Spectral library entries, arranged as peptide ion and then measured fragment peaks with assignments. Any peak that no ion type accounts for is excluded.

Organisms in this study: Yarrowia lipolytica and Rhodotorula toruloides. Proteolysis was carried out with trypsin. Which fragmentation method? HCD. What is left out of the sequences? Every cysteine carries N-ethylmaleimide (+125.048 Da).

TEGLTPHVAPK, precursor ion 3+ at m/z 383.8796
110.070 225 Imm-H
129.101 234 y1-H2O
130.085 195 y1-NH3
143.117 587 internal GL-CO
147.112 366 y1
171.112 301 internal GL
203.102 998 a2
226.154 149 y2-H2O
231.096 359 b2
235.118 328 internal PH
244.165 432 y2
272.160 148 internal GLT
276.167 312 y5(2+)
315.203 232 y3
324.694 540 y6(2+)
334.188 139 internal PHV
336.167 205 internal TPH
375.218 229 y7(2+)
405.223 236 internal PHVA
414.272 215 y4
515.789 138 y10-H2O(2+)
551.329 234 y5
648.382 999 y6
749.430 302 y7
Conf.: firm, 99%

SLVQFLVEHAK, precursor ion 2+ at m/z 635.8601
110.070 285 Imm-H
147.111 82 y1
173.127 542 a2
201.122 661 b2
218.148 77 y2
228.133 281 internal VQ
300.191 225 b3
355.208 186 y3
428.250 97 b4
477.262 233 y8-H2O(2+)
477.755 179 y8-NH3(2+)
484.251 242 y4
486.267 128 y8(2+)
518.283 120 b9-H2O(2+)
535.803 424 y9(2+)
575.317 67 b5
583.319 311 y5
696.403 431 y6
843.471 999 y7
953.510 60 y8-H2O
954.504 294 y8-NH3
971.528 780 y8
1070.596 410 y9
Conf.: firm, 99%

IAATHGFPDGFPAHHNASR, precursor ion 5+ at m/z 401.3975
110.070 342 Imm-H
120.080 999 Imm-F
157.133 86 a2
175.118 64 y1
185.127 52 b2
209.102 97 internal AH
213.086 75 internal PD
270.108 117 internal PDG
292.648 159 y5(2+)
297.150 143 y8(3+)
306.155 80 internal PAH
333.188 61 y3
346.162 49 internal AHH
361.177 451 y6(2+)
396.696 172 y7(2+)
436.216 53 y8-H2O(2+)
445.222 718 y8(2+)
447.230 238 y4
567.266 58 y5-NH3
584.289 524 y5
670.366 47 a7
698.361 158 b7
721.347 116 y6
792.383 85 y7
889.438 48 y8
Conf.: firm, 99%

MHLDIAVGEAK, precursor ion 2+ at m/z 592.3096
110.070 152 Imm-H
129.101 89 y1-H2O
130.085 47 y1-NH3
147.111 108 y1
200.138 37 y2-H2O
218.149 224 y2
223.154 45 internal HL-CO
241.110 156 a2
251.148 69 internal HL
269.105 999 b2
300.154 35 internal DIA
382.190 251 b3
404.213 184 y4
497.217 104 b4
503.281 103 y5
526.789 468 y10(2+)
574.319 167 y6
583.303 34 parent-H2O(2+)
610.299 72 b5
681.336 90 b6
687.400 133 y7
780.409 56 b7
802.428 365 y8
837.428 42 b8
915.512 792 y9
966.468 56 b9
1052.571 74 y10
Conf.: firm, 99%